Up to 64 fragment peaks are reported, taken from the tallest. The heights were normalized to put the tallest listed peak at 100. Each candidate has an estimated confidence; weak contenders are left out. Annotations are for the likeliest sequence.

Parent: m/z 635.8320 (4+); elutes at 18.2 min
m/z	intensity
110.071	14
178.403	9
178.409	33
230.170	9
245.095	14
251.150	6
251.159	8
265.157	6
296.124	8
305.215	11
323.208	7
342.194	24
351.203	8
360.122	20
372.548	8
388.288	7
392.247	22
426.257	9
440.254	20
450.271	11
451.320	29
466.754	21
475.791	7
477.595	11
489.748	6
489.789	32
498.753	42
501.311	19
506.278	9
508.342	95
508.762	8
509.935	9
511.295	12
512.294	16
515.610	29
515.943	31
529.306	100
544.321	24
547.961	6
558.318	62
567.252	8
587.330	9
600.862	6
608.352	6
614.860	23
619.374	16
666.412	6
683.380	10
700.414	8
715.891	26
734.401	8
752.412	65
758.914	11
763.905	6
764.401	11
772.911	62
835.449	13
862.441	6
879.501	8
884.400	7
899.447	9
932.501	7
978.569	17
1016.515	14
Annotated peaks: 529.306: b2 | 508.342: y2 | 752.412: y4 | 772.911: b12^2 | 558.318: b8^2 | 498.753: y6^2 | 489.789: b7^2 | 515.943: b12^3 13C | 451.320: y1 | 515.610: b12^3 | 715.891: b11^2 | 342.194: b4^2 | 614.860: b9^2 | 392.247: b1 | 466.754: y6-CH4SO^2 | 440.254: b6^2 | 360.122: int. PM[+15.9949]D | 501.311: a2 | 978.569: b7 | 619.374: y3-H2O | 245.095: int. PM[+15.9949] | 110.071: Imm-H | 835.449: y5-CH4SO | 511.295: b2-H2O | 764.401: b12-NH3^2 | 477.595: b11^3 | 450.271: int. PGPVV | 305.215: tag ion | 683.380: b4 | 587.330: int. PGPVVH | 899.447: y5 | 372.548: b8^3 | 351.203: int. PGPV | 734.401: y4-H2O | 879.501: b6 | 932.501: y6-CH4SO | 547.961: b13^3 | 489.748: y6-H2O^2 | 763.905: b12-H2O^2 | 251.150: int. HI | 608.352: b3-H2O | 265.157: b2^2
Possible peptides:
1. [+304.2071]-SHPGPVVHISDNPM[+15.9949]DEGK[+304.2071] (prob. 99%)
PTMs: a TMTpro tag on the N-terminus, oxidation on M14 and a TMTpro tag on K18 | Calculated monoisotopic mass: 2539.2986 Da | Precursor mass error: +0.1 ppm | Explained intensity: 81% | From protein: Syntaxin-binding protein 5 (STXBP5, Q5T5C0) | Protein's organism: Homo sapiens | Order taken from the database: P3-G4, P5-V6, S10-D11, D15-E16

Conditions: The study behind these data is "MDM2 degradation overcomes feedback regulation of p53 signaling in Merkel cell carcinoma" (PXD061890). Species: Homo sapiens. Peptides were generated by digestion with trypsin. Instrument = Orbitrap Fusion Lumos; fragmentation = HCD.